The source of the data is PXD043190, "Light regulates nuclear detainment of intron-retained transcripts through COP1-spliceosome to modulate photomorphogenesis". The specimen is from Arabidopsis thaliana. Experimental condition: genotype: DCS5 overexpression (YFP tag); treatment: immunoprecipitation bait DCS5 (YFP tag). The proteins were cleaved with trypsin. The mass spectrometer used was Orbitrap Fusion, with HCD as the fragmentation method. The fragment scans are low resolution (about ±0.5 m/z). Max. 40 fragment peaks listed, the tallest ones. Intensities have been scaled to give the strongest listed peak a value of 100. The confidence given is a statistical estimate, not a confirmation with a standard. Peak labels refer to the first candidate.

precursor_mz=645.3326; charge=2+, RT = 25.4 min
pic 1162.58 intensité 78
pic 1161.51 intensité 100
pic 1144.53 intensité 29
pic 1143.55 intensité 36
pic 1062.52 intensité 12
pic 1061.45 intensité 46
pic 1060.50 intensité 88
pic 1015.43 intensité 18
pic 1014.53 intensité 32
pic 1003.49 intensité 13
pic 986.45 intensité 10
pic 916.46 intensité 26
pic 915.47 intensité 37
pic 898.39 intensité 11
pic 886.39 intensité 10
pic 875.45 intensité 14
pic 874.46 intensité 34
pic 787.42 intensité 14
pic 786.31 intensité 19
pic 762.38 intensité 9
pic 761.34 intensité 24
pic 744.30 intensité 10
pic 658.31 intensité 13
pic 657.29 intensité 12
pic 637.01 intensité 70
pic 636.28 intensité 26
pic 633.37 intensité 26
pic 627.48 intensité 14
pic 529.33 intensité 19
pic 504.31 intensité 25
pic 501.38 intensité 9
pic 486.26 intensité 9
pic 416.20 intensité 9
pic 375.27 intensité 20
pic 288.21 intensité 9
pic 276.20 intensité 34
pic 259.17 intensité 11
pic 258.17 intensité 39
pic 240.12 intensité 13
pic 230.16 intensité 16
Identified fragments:
- y_2 +EK, 276.20
- y_3 +V, 375.27
- y_4 +E, 504.31
- y_5 +E, 633.37
- y_6 +Q, 761.34
- y_7 +L, 874.46
- y_8 +E, 1003.49
- y_9 +G, 1060.50
- y_10 +T, 1161.51
- b_2 +KT, 230.16
- b_4 +GE, 416.20
- b_5 +L, 529.33
- b_6 +Q, 657.29
- b_7 +E, 786.31
- b_8 +E, 915.47
- b_9 +V, 1014.53
- b_10 +E, 1143.55
- y_2-H2O, 258.17
- y_4-H2O, 486.26
- y_6-NH3, 744.30
- y_8-NH3, 986.45
- b_8-NH3, 898.39
- precursor-H2O^2+, 636.28
- y_6 M+1, 762.38
- y_7 M+1, 875.45
- b_8 M+1, 916.46
- b_9 M+1, 1015.43
- y_9 M+1, 1061.45
- y_10 M+1, 1162.58
What it could be: {"KTGELQEEVEK": "almost certain"}
Chemical formula: C54H92N14O22; Explained intensity: 80%; Backbone bonds with an ion: 10 of 10; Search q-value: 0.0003; Observed mass: 1288.651 Da; Residues the ladder does not order: none